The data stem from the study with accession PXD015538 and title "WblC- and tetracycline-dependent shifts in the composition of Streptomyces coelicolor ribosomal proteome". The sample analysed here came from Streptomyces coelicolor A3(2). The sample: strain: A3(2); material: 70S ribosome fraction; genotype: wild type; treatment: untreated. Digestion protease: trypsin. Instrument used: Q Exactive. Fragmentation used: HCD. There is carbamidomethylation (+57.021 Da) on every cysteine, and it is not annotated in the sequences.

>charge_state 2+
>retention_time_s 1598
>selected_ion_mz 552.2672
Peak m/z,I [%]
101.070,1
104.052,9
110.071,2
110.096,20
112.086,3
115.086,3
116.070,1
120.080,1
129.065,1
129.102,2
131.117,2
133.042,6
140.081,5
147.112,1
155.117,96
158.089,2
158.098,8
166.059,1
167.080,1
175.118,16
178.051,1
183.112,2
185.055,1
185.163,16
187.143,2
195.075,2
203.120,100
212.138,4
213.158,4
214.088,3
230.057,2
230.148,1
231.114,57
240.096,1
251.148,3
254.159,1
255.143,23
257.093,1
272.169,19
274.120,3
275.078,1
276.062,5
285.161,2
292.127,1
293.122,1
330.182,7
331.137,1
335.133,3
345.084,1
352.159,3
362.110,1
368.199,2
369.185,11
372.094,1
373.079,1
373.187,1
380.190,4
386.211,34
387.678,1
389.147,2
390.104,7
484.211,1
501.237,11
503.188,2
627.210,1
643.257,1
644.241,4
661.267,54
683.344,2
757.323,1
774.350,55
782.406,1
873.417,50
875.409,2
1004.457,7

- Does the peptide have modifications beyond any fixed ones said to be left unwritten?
  Nope.

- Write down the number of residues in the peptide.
  The peptide has 9 residues.

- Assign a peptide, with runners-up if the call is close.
  VMVICDNPR
Assignment confidence: 0.99

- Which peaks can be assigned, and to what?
  104.052 [Imm-M] | 112.086 [Imm-R-NH3] | 133.042 [Imm-C(cam)] | 158.089 [y1-NH3] | 175.118 [y1] | 185.163 [internal-VI-CO] | 203.120 [a2] | 213.158 [internal-VI] | 231.114 [b2] | 254.159 [y2-H2O] | 255.143 [y2-NH3] | 272.169 [y2] | 274.120 [internal-IC] | 276.062 [internal-CD] | 330.182 [b3] | 331.137 [y5++] | 368.199 [y3-H2O] | 369.185 [y3-NH3] | 373.187 [internal-VIC] | 386.211 [y3] | 387.678 [y6++] | 389.147 [internal-ICD] | 390.104 [internal-CDN] | 484.211 [y4-NH3] | 501.237 [y4] | 503.188 [internal-ICDN] | 643.257 [y5-H2O] | 644.241 [y5-NH3] | 661.267 [y5] | 757.323 [y6-NH3] | 774.350 [y6] | 873.417 [y7] | 1004.457 [y8]

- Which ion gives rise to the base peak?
  m/z 203.120 corresponds to a2, i.e. the first 2 residues (VM), charge 1+, minus CO.

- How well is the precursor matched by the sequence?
  Theoretical m/z 552.2704; mass error -5.9 ppm.

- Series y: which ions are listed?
  y1, y2, y3, y4, y5, y6, y7 and y8.

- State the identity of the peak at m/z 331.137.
  The signal at m/z 331.137 corresponds to y5++, namely the last 5 residues (CDNPR), charge 2+.